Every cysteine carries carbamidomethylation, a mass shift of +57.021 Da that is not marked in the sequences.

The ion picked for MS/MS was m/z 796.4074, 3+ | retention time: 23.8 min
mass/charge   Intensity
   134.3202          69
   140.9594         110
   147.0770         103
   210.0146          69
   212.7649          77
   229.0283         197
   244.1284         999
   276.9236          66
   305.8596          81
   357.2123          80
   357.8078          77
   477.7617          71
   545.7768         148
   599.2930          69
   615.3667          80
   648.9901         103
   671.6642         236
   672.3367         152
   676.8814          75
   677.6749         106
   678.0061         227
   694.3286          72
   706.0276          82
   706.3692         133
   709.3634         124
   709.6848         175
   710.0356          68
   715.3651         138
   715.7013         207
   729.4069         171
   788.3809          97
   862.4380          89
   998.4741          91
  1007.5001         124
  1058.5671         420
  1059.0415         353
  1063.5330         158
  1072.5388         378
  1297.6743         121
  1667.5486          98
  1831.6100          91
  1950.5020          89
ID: KRGSGKDSHHPARTAHYGSLPQ (probable, 90%)
Mods: none | Calculated monoisotopic mass: 2386.2003 Da | Explained intensity: 39% | From protein: Myelin basic protein (MBP, P02686) | Protein positions: 187-208 | Species: Homo sapiens
Marked peaks:
147.0770,y1
244.1284,y2
357.2123,y3
545.7768,b10(2+)
709.3634,y13-17(2+)
729.4069,b7
862.4380,b16(2+)
1007.5001,b19-17(2+)
1063.5330,b20-18(2+)
1072.5388,b20(2+)
1297.6743,y12

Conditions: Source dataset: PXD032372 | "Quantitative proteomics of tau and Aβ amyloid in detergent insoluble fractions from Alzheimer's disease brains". The sample was taken from Homo sapiens. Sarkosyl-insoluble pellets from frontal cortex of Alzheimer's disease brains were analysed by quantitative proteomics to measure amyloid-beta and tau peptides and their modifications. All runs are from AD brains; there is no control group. Recorded for this sample: material: frontal cortex; clinical group: Alzheimer's disease. Protein digestion was performed with Lys-N. Instrument and fragmentation method: Orbitrap Eclipse, HCD.